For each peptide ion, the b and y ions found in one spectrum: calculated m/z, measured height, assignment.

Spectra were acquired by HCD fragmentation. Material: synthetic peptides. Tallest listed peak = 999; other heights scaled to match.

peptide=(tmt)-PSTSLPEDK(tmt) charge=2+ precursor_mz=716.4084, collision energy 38
327.223 30 b1
376.276 979 y1
414.255 150 b2
491.303 220 y2
515.303 170 b3
602.335 500 b4
620.345 30 y3
715.419 460 b5
717.398 999 y4
830.482 110 y5
917.514 120 y6
941.514 60 b7
1018.562 50 y7
1056.541 240 b8
1105.594 40 y8

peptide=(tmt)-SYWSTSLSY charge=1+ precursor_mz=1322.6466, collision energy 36
269.113 40 y2
317.202 809 b1
480.266 999 b2
666.345 569 b3
753.377 529 b4
854.425 290 b5
941.457 310 b6
1054.541 50 b7
1141.573 30 b8

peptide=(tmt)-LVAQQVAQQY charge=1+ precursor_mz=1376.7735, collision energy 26
343.254 70 b1
442.323 150 b2
513.360 150 b3
608.304 20 y5
641.418 260 b4
736.362 20 y6
769.477 629 b5
864.421 20 y7
868.545 999 b6
935.458 30 y8
939.582 779 b7
1034.526 30 y9
1067.641 819 b8
1195.700 769 b9

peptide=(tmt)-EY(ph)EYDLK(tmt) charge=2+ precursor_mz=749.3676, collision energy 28
359.213 110 b1
376.276 220 y1
489.360 999 y2
602.242 40 b2
604.387 80 y3
731.285 100 b3
767.450 130 y4
894.348 50 b4
896.493 50 y5
1009.375 589 b5
1122.459 90 b6
1139.522 70 y6

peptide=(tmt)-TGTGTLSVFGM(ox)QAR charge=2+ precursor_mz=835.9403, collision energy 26
175.119 879 y1
246.156 160 y2
331.218 999 b1
374.215 200 y3
388.239 360 b2
489.287 599 b3
546.308 240 b4
578.271 240 y5
647.356 440 b5
725.340 360 y6
760.440 839 b6
824.408 160 y7
847.472 559 b7
911.440 360 y8
946.541 719 b8
1093.609 480 b9
1125.572 80 y10
1182.594 200 y11
1297.666 120 b11
1340.663 360 y13
1425.724 80 b12
1496.762 200 b13

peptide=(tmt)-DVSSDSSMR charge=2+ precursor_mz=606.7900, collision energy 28
175.119 240 y1
306.159 30 y2
345.197 220 b1
444.266 90 b2
480.223 999 y4
531.298 40 b3
733.357 839 b5
769.315 80 y7
820.389 80 b6
868.383 150 y8
907.421 170 b7
1038.461 100 b8

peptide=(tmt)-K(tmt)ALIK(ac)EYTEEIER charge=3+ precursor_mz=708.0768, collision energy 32
175.119 529 y1
294.218 130 b1++
329.736 290 b2++
386.278 999 b3++
417.246 230 y3
442.820 899 b4++
527.873 779 b5++
546.288 220 y4
592.394 979 b6++
673.926 460 b7++
675.331 150 y5
724.450 509 b8++
771.549 120 b3
776.378 410 y6
788.971 310 b9++
853.492 629 b10++
884.633 120 b4
910.034 90 b11++
939.442 410 y7
974.556 250 b12++
1068.484 380 y8
1238.590 260 y9
1351.674 160 y10